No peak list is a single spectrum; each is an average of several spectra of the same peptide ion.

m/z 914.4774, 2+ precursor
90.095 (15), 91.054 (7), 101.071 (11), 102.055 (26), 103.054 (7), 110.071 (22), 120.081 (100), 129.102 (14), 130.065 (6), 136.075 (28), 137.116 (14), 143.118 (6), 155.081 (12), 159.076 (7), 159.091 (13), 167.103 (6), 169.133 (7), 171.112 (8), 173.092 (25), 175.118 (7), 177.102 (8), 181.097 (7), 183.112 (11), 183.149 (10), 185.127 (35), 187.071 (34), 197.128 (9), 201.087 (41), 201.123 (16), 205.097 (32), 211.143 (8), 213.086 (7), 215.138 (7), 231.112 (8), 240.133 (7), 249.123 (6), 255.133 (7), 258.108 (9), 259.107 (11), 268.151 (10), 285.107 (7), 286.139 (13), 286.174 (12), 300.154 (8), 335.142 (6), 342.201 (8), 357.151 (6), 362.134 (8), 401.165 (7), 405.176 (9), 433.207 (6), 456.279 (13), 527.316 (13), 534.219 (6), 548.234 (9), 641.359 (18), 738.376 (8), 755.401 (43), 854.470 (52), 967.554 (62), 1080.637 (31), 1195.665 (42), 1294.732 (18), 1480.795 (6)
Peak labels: 120.081 is immonium F, 967.554 is y9+, 854.470 is y8+, 755.401 is y7+, 1195.665 is y11+, 201.087 is b2+, 185.127 is y1+, 187.071 is int. GE, 205.097 is int. FG, 1080.637 is y10+, 102.055 is immonium E, 173.092 is a2+, 641.359 is y6+, 1294.732 is y12+, 286.139 is int. GEV, 456.279 is y4+, 527.316 is y5+, 286.174 is y2+, 197.128 is int. IT-H2O, 405.176 is b4+, 171.112 is int. GI, 177.102 is int. FG-CO, 738.376 is y7-NH3+, 342.201 is int. DIL, 159.076 is int. GE-CO, 401.165 is int. GEVD, 215.138 is int. IT, 433.207 is int. FGEV, 143.118 is int. GI-CO, 357.151 is int. NNAG, 534.219 is b5+, 1480.795 is y14+
Peptide call: AEFGEVDILVNNAGITR[Label:13C(6)15N(4)]
Estimated confidence: 0.99
Elemental formula: C73[13C]6H128N18[15N]4O27 | Calculated monoisotopic mass: 1826.9402 Da | Bonds covered: 14 of 16

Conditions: Sampled organism(s): Escherichia coli. Fragmentation by HCD.